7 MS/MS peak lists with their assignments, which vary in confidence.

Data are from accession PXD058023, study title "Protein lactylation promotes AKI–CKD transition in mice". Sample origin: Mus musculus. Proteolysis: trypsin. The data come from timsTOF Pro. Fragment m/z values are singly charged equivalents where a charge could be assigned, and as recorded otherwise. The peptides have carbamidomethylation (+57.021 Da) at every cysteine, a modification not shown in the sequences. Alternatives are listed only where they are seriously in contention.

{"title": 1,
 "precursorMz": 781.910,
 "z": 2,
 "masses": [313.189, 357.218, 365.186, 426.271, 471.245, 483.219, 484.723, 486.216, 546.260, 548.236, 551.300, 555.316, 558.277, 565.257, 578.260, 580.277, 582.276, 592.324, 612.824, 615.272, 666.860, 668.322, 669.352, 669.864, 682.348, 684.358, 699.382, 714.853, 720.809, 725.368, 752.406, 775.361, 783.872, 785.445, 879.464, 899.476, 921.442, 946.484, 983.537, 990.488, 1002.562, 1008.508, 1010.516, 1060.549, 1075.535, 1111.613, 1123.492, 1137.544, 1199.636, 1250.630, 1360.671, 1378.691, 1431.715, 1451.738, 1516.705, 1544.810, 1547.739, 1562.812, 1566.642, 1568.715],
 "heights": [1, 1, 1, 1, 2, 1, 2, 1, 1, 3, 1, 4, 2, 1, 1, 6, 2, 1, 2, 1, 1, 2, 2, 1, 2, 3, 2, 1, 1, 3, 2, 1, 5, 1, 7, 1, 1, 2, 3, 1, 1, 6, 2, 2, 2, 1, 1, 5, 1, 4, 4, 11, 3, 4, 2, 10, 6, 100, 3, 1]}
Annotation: 365.186 y_3+ | 580.277 y_5+ | 879.464 y_7+ | 1008.508 y_8+ | 1137.544 y_9+ | 1250.630 y_10+ | 1378.691 y_11+ | 725.368 y_12++ | 313.189 b_3+ | 426.271 b_4+ | 555.316 b_5+ | 684.358 b_6+ | 983.537 b_8+ | 1111.613 b_9+ | 990.488 y_8-H2O+ | 1360.671 y_11-H2O+ | 1431.715 y_12-H2O+ | 1562.812 p+ | 471.245 int(LEEV) | 558.277 int(EEVK[Lactyl])
Sequence: IAQLEEVK[Lactyl]QSSMK
Confidence in the match: moderate, 75%
Runners-up: none of these (very weak, 25%)

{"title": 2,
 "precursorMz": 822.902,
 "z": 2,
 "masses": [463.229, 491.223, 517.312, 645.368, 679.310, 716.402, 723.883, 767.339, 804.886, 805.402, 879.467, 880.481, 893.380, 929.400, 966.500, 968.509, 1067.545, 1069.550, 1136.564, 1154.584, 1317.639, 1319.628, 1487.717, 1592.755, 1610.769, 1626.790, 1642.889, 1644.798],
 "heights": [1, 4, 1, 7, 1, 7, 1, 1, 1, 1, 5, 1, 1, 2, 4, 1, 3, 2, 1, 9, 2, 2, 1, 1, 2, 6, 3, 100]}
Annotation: 517.312 y_3+ | 645.368 y_4+ | 716.402 y_5+ | 879.467 y_6+ | 966.500 y_7+ | 1067.545 y_8+ | 1154.584 y_9+ | 1317.639 y_10+ | 491.223 b_5+ | 679.310 b_7+ | 929.400 b_9+ | 1136.564 y_9-H2O+ | 463.229 a_5+ | 1644.798 p+
Sequence: AAGQYSTSYAQQK[hydroxyisobutyryl]R
Confidence in the match: strong, 90%

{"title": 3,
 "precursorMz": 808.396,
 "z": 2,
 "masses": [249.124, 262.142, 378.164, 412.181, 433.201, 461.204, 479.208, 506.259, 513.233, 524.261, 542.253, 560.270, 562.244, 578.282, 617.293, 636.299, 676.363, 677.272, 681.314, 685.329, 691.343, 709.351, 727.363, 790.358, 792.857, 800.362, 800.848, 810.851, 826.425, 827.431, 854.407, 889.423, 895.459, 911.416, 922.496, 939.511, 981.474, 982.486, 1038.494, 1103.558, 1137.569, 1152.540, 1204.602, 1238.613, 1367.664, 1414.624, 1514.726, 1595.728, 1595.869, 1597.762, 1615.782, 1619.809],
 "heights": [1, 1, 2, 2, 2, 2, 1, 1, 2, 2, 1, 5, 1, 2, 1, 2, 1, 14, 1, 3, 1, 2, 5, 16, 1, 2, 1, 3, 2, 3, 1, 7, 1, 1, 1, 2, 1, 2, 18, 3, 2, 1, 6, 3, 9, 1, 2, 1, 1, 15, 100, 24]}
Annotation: 524.261 y_3+ | 981.474 y_6+ | 1038.494 y_7+ | 1137.569 y_8+ | 1238.613 y_9+ | 1367.664 y_10+ | 1514.726 y_11+ | 249.124 b_2+ | 378.164 b_3+ | 479.208 b_4+ | 578.282 b_5+ | 461.204 b_4-H2O+ | 560.270 b_5-H2O+ | 617.293 b_6-H2O+ | 1615.782 p+
Sequence: TFETVGQDK[hydroxyisobutyryl]WYR
Confidence in the match: strong, 90%

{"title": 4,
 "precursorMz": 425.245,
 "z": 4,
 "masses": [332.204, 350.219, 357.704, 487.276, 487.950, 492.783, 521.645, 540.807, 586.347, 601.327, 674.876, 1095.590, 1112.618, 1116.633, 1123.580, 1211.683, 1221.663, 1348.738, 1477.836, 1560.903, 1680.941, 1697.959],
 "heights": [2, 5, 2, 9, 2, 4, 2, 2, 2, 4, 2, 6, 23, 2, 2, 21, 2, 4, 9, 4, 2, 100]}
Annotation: 601.327 y_4+ | 492.783 y_7++ | 1112.618 y_8+ | 1211.683 y_9+ | 1348.738 y_10+ | 674.876 y_10++ | 487.950 y_11+++ | 1560.903 y_12+ | 350.219 b_3+ | 487.276 b_4+ | 586.347 b_5+ | 357.704 b_6++ | 1095.590 y_8-NH3+ | 332.204 b_3-H2O+ | 540.807 b_9-NH3++ | 1697.959 p+
Sequence: HVLHVQLNRPEK[Lactyl]R
Confidence in the match: moderate, 70%
Runners-up: none of these (very weak, 30%)

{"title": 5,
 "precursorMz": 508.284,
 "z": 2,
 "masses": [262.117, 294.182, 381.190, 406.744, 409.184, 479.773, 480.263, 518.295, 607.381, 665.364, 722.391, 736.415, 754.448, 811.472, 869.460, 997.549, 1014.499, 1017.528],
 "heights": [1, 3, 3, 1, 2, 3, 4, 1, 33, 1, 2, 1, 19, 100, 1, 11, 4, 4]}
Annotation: 294.182 y_2+ | 607.381 y_4+ | 754.448 y_5+ | 811.472 y_6+ | 479.773 y_7++ | 262.117 b_3+ | 409.184 b_4+ | 722.391 b_6+ | 869.460 b_7+ | 381.190 a_4+ | 518.295 int(GFVK[hydroxyisobutyryl])
Sequence: GFGFVK[hydroxyisobutyryl]FK
Confidence in the match: strong, 85%
Runners-up: none of these (very weak, 15%)

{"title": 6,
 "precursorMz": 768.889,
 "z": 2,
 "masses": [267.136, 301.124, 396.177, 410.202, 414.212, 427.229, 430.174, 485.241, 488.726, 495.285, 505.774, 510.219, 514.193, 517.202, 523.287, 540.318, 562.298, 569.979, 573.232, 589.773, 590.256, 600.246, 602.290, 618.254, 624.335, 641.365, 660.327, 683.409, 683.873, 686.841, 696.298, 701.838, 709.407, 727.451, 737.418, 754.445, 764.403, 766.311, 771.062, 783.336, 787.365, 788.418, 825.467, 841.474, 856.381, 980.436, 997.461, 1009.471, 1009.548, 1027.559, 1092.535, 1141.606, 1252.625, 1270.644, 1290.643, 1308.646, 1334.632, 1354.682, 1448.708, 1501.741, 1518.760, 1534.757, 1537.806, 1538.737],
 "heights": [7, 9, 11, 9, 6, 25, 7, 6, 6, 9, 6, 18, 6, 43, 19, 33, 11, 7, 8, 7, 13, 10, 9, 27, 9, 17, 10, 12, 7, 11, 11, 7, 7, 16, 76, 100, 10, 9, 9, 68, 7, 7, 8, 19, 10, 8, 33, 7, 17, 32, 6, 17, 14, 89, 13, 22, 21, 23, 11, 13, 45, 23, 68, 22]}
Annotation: 267.136 y_2+ | 396.177 y_3+ | 510.219 y_4+ | 696.298 y_5+ | 783.336 y_6+ | 997.461 y_7+ | 427.229 b_5+ | 540.318 b_6+ | 754.445 b_7+ | 841.474 b_8+ | 1027.559 b_9+ | 1141.606 b_10+ | 1270.644 b_11+ | 766.311 y_6-NH3+ | 980.436 y_7-NH3+ | 1092.535 y_8-H2O+ | 1334.632 y_11-H2O+ | 1448.708 y_12-NH3+ | 410.202 b_5-NH3+ | 523.287 b_6-NH3+ | 737.418 b_7-NH3+ | 1009.548 b_9-H2O+ | 505.774 b_9-NH3++ | 562.298 b_10-H2O++ | 1252.625 b_11-H2O+ | 1354.682 b_12-NH3+ | 430.174 int(WNE) | 517.202 int(SWNE) | 602.290 int(K[hydroxyisobutyryl]SWN)
Sequence: AIGNALK[hydroxyisobutyryl]SWNETF
Confidence in the match: strong, 90%

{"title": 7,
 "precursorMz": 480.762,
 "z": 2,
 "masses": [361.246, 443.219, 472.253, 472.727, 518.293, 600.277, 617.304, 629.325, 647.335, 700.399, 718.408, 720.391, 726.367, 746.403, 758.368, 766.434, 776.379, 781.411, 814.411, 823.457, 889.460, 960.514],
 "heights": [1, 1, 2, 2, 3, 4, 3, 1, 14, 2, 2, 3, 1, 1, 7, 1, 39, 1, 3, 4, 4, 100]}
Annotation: 361.246 y_2+ | 766.434 y_5+ | 823.457 y_6+ | 600.277 b_5+ | 814.411 b_6+ | 472.253 p-NH3++ | 960.514 p+
Sequence: HGLYEK[hydroxyisobutyryl]K
Confidence in the match: weak, 40%
Runners-up: none of these (weak, 60%)